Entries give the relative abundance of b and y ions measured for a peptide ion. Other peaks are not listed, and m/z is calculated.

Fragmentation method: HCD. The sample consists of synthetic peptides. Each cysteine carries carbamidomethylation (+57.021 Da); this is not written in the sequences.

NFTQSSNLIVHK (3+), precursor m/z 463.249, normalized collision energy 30
147.113 26 y1
192.124 3 y3 2+
262.119 32 b2
284.172 80 y2
305.208 4 y5 2+
362.229 3 y6 2+
363.166 3 b3
383.240 74 y3
405.745 9 y7 2+
449.261 20 y8 2+
496.324 61 y4
513.291 8 y9 2+
563.814 27 y10 2+
609.408 24 y5
723.451 23 y6
810.483 29 y7
897.515 100 y8
1025.574 3 y9

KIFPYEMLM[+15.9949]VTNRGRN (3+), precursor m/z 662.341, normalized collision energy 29
133.061 7 y1
242.186 11 b2
325.189 1 b5 2+
346.183 1 y3
389.255 17 b3
482.243 1 y8 2+
538.785 2 y9 2+
604.305 6 y10 2+
668.827 6 y11 2+
685.348 1 b11 2+
742.370 4 b12 2+
750.358 11 y12 2+
798.885 100 y13 2+
872.419 88 y14 2+
928.961 30 y15 2+

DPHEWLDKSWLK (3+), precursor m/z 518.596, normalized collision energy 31
147.113 90 y1
213.087 15 b2
260.197 26 y2
267.158 3 y4 2+
331.205 30 y5 2+
333.138 7 b5 2+
350.146 13 b3
388.719 19 y6 2+
389.680 3 b6 2+
445.261 9 y7 2+
446.276 16 y3
447.193 1 b7 2+
479.188 14 b4
533.308 66 y4
538.300 18 y8 2+
554.757 2 b9 2+
602.822 36 y9 2+
647.796 5 b10 2+
661.403 25 y5
665.268 17 b5
671.351 100 y10 2+
719.878 2 y11 2+
776.430 40 y6
778.352 19 b6
889.514 10 y7
893.379 4 b7
1021.474 1 b8
1075.594 9 y8
1108.506 1 b9
1204.636 3 y9

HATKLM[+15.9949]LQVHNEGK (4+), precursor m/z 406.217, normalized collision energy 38
147.113 22 y1
204.134 49 y2
209.103 100 b2
219.627 2 b4 2+
224.114 2 y4 2+
276.169 13 b5 2+
292.643 11 y5 2+
310.151 16 b3
333.177 12 y3
342.177 2 y6 2+
349.686 5 b6 2+
392.550 4 b10 3+
406.228 7 b7 2+
430.564 7 b11 3+
447.220 28 y4
462.749 3 y8 2+
470.258 7 b8 2+
473.578 1 b12 3+
519.792 7 b9 2+
536.266 1 y9 2+
551.330 3 b5
584.279 21 y5
588.321 2 b10 2+
683.347 10 y6
698.365 2 b6
811.406 5 y7
924.490 3 y8
939.508 2 b8
1038.576 1 b9

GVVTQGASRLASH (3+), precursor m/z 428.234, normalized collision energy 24
156.077 8 y1
157.097 21 b2
243.109 5 y2
256.166 7 b3
399.714 11 y8 2+
463.744 24 y9 2+
514.268 98 y10 2+
563.802 100 y11 2+
564.312 52 b12 2+
670.363 5 y6
798.422 11 y8

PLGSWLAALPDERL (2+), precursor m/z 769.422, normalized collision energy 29
132.102 1 y1
211.144 32 b2
268.166 30 b3
288.203 9 y2
355.198 36 b4
417.246 71 y3
532.273 3 y4
541.277 27 b5
629.325 90 y5
654.361 31 b6
703.875 3 b13 2+
720.896 1 y13 2+
725.398 18 b7
742.409 41 y6
796.435 22 b8
813.446 62 y7
884.484 100 y8
909.519 16 b9
997.568 53 y9
1121.599 4 b11
1183.647 22 y10
1270.679 10 y11
1327.700 40 y12
1440.785 6 y13